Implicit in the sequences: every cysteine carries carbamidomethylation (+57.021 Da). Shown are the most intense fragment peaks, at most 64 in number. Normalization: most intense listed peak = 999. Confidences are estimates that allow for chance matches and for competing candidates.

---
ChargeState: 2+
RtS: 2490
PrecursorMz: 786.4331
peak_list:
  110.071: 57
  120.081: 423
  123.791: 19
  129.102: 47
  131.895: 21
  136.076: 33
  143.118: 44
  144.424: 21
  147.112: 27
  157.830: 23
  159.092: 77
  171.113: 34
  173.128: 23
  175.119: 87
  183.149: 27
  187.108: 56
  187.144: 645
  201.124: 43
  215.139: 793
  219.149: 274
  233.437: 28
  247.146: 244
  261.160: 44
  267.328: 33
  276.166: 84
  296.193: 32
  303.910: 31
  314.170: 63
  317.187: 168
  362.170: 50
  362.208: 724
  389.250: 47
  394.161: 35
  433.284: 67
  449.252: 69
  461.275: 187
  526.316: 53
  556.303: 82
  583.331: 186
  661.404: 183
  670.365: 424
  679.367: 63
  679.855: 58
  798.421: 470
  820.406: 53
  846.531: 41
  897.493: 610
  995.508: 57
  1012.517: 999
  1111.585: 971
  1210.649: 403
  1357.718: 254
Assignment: TLFVVDVQSGHITR
How sure: very high
PTMs: none
Chemical formula: C70H114N20O21
Bonds covered: 12 of 13
From protein: DDB1- and CUL4-associated factor 12-like protein 2 (DCAF12L2, Q5VW00)
Species: Homo sapiens
Precursor neutral mass: 1570.852 Da
Order taken from the database: T1-L2
Ion assignments:
- 175.12: y1+
- 276.17: y2+
- 389.25: y3+
- 526.32: y4+
- 583.33: y5+
- 670.37: y6+
- 798.42: y7+
- 897.49: y8+
- 449.25: y8++
- 1012.52: y9+
- 1111.59: y10+
- 556.30: y10++
- 1210.65: y11+
- 1357.72: y12+
- 679.37: y12++
- 215.14: b2+
- 362.21: b3+
- 461.28: b4+
- 187.14: a2+
- 433.28: a4+
- 219.15: internal FV-CO
- 247.15: internal FV
- 261.16: internal LF
- 314.17: internal VVD
- 110.07: imm(H)
- 120.08: imm(F)

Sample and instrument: Sample source (organism): Homo sapiens. Fragmentation method: HCD.